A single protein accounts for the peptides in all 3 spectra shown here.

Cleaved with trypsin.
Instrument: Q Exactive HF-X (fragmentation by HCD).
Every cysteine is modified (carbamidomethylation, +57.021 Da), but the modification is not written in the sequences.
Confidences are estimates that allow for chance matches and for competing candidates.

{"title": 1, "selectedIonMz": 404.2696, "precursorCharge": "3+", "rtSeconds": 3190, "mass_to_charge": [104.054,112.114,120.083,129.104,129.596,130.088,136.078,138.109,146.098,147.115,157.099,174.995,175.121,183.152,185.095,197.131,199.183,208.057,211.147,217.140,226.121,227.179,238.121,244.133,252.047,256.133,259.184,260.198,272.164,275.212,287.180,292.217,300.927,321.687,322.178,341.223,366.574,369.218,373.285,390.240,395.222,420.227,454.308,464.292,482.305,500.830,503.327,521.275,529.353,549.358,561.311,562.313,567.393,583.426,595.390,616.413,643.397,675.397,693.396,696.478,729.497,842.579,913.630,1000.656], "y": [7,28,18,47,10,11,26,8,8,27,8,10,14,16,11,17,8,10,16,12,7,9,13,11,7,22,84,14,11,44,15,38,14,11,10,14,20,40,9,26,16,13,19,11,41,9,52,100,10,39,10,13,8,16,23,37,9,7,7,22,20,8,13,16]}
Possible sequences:
#1 LPSALLLLDKK [0.99]
Ion assignments:
129.104 → y1-18
129.596 → y2-17^2
130.088 → y1-17
138.109 → y2^2
147.115 → y1
183.152 → a2
211.147 → b2
238.121 → int PSA-18
256.133 → int PSA
272.164 → int SAL
275.212 → y2
341.223 → a4
366.574 → y10^3
369.218 → b4
390.240 → y3
454.308 → a5
464.292 → b5-18
482.305 → b5
500.830 → y9^2
503.327 → y4
549.358 → y10^2
567.393 → a6
595.390 → b6
616.413 → y5
729.497 → y6
842.579 → y7
1000.656 → y9

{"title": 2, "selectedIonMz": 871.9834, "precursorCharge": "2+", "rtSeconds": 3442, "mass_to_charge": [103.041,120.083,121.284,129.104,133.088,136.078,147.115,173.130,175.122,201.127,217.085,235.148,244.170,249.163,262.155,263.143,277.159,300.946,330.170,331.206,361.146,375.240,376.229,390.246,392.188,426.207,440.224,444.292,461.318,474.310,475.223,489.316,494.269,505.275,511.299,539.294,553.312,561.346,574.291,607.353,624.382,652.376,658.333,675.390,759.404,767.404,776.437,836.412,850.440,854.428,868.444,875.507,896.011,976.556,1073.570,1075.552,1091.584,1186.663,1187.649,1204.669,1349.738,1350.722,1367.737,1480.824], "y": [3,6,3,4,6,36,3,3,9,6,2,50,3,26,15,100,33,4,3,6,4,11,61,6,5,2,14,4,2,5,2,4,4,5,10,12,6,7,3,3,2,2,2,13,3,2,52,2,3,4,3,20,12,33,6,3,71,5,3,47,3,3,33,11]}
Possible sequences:
#1 VYLYLDTVTNSVISR [0.99]
Ion assignments:
136.078 → imm Y
173.130 → int TV-28
175.122 → y1
201.127 → int TV
217.085 → int DT
235.148 → a2
249.163 → int YL-28
262.155 → y2
263.143 → b2
277.159 → int YL
330.170 → int LDT
375.240 → y3
376.229 → b3
390.246 → int LYL
392.188 → int YLD
440.224 → int YLY
474.310 → y4
505.275 → int LYLD
511.299 → a4
539.294 → b4
553.312 → int YLYL
561.346 → y5
624.382 → a5
652.376 → b5
675.390 → y6
759.404 → y7-17
767.404 → b6
776.437 → y7
850.440 → b7-18
875.507 → y8
976.556 → y9
1073.570 → y10-18
1091.584 → y10
1186.663 → y11-18
1187.649 → y11-17
1204.669 → y11
1350.722 → b12-18
1367.737 → y12
1480.824 → y13

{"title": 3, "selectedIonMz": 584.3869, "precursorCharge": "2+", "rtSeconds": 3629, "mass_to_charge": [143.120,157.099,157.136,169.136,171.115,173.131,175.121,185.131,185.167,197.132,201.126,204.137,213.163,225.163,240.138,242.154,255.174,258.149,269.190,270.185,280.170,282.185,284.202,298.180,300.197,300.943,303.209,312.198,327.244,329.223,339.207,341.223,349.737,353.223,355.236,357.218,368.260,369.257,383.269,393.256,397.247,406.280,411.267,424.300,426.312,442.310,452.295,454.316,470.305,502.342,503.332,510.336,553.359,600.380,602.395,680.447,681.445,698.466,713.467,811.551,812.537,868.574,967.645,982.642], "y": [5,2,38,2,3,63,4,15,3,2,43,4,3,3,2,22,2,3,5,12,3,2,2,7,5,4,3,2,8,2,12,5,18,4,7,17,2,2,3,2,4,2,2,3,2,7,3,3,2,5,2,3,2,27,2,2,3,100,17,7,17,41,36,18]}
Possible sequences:
#1 SIVGLPVTLLR [0.99]
Ion assignments:
143.120 → int GL-28
157.099 → int VG
169.136 → int PV-28
171.115 → int GL
173.131 → a2
175.121 → y1
185.167 → int IV-28
197.132 → int PV
201.126 → b2
213.163 → int IV
270.185 → int IVG
280.170 → int PVT-18
282.185 → b3-18
298.180 → int PVT
300.197 → b3
329.223 → a4
339.207 → b4-18
341.223 → y6-17^2
349.737 → y6^2
357.218 → b4
383.269 → int IVGL
406.280 → y7^2
411.267 → int LPVT
442.310 → a5
452.295 → b5-18
470.305 → b5
502.342 → y4
681.445 → y6-17
698.466 → y6
811.551 → y7
868.574 → y8
967.645 → y9

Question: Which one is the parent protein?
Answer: Uncharacterized protein (BTBSAS_10172, A0A1D2LE98, Brochothrix thermosphacta).

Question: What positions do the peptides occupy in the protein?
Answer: VYLYLDTVTNSVISR (12-26), LPSALLLLDKK (42-52), SIVGLPVTLLR (181-191).

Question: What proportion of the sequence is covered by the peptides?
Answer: The sequence coverage is 37 of 258 residues, equal to 14%.